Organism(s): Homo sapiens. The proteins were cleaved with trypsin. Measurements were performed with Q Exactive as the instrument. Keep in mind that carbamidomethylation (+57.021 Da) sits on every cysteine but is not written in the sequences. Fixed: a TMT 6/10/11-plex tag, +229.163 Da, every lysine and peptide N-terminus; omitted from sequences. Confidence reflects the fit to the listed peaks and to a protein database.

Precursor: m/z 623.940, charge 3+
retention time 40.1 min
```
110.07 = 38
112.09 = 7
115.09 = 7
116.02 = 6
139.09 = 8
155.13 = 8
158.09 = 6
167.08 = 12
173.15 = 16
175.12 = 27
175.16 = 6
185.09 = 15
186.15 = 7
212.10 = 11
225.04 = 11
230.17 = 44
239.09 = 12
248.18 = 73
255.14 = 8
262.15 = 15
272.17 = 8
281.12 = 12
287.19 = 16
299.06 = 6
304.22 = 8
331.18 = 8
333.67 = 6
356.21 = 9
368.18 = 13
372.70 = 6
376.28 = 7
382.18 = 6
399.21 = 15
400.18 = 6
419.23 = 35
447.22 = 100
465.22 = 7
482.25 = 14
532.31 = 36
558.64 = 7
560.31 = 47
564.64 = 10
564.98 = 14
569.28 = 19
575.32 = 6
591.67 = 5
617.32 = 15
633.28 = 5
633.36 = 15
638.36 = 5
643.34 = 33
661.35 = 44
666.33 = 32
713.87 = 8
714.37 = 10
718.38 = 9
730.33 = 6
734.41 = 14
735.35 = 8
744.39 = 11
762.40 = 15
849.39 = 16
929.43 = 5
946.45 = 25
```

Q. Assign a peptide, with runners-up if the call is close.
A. GCLTTPNS(+79.97)PSM(+15.99)HSR - fairly confident

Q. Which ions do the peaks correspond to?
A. 110.07 -> immonium H, 112.09 -> immonium R-NH3, 158.09 -> y1-NH3+, 167.08 -> internal PS-H2O, 175.12 -> y1+, 185.09 -> internal PS, 212.10 -> internal PN, 230.17 -> tag ion, 262.15 -> y2+, 287.19 -> b1+, 382.18 -> y3-NH3+, 399.21 -> y3+, 400.18 -> y7-H3PO4++, 419.23 -> a2+, 447.22 -> b2+, 482.25 -> y4-CH4SO+, 532.31 -> a3+, 560.31 -> b3+, 569.28 -> y5-CH4SO+, 633.28 -> y5+, 633.36 -> a4+, 643.34 -> b4-H2O+, 661.35 -> b4+, 666.33 -> y6-CH4SO+, 730.33 -> y6+, 734.41 -> a5+, 744.39 -> b5-H2O+, 762.40 -> b5+

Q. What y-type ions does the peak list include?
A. y1, y2, y3, y5 and y6.